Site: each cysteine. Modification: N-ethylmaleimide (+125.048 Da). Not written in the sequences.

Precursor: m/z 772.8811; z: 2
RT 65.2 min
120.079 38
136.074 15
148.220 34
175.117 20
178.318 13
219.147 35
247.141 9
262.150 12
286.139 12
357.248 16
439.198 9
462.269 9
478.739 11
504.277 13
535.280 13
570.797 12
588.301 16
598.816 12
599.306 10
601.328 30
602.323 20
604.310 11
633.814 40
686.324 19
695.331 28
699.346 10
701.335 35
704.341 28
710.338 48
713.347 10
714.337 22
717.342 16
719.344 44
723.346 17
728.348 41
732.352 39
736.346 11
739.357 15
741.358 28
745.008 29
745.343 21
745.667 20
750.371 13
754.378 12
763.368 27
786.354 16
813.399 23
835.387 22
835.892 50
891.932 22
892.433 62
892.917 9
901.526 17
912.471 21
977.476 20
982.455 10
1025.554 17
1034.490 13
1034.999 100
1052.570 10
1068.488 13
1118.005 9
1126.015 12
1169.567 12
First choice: EGEGFLVVYSTTSR (prob. 90%)
Modifications: none | Monoisotopic mass: 1543.7518 Da | Error: -2.7 ppm | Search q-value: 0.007 | Observed mass: 1543.748 Da
Ion assignments:
m/z 175.117: y1
m/z 262.150: y2
m/z 714.337: y6
m/z 813.399: y7
m/z 912.471: y8
m/z 1025.554: y9
m/z 732.352: b7
m/z 504.277: y9-H2O++
m/z 699.346: y13-H2O++
m/z 120.079: imm F
m/z 136.074: imm Y

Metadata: Organisms in this study: Yarrowia lipolytica and Rhodotorula toruloides. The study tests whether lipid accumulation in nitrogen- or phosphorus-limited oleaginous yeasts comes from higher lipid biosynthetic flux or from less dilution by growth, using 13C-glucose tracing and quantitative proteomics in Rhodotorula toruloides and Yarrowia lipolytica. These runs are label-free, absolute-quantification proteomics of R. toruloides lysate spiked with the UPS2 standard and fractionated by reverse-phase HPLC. Recorded for this sample: strain: IFO0880; material: cells; method: label-free data-dependent acquisition, Orbitrap Fusion Lumos. Digestion of the proteins employed trypsin. The experiment used HCD for fragmentation.